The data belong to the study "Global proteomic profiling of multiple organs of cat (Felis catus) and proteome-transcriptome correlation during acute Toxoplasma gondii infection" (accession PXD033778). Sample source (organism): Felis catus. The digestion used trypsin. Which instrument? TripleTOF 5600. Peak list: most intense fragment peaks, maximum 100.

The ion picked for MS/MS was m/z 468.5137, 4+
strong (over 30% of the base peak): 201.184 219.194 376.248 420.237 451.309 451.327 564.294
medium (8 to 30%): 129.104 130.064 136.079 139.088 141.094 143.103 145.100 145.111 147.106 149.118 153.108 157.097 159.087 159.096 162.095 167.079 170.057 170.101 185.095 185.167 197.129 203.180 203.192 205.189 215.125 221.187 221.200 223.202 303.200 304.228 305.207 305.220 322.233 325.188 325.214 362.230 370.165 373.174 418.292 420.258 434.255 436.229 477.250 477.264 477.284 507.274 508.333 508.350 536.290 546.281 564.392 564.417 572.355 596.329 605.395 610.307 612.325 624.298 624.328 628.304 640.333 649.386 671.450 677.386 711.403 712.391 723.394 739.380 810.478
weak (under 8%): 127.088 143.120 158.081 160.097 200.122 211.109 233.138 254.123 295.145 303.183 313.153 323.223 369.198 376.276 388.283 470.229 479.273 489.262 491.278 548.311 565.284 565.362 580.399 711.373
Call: [iTRAQ8plex]-DSGLPSQGLNFK[iTRAQ8plex] (good)
Modifications: an iTRAQ 8-plex tag on the N-terminus and an iTRAQ 8-plex tag on K12 | Calculated mass: 1870.0410 Da | Precursor error: -8.2 ppm | Bonds covered: 5 of 11 | Species: Felis catus | Neutral mass: 1870.026 Da
Fragment ions:
mz,ion
451.327,y1
420.237,b1
564.294,b3
649.386,a4
546.281,b3-H2O
677.386,b4
507.274,b2
536.290,a3
479.273,a2
489.262,b2-H2O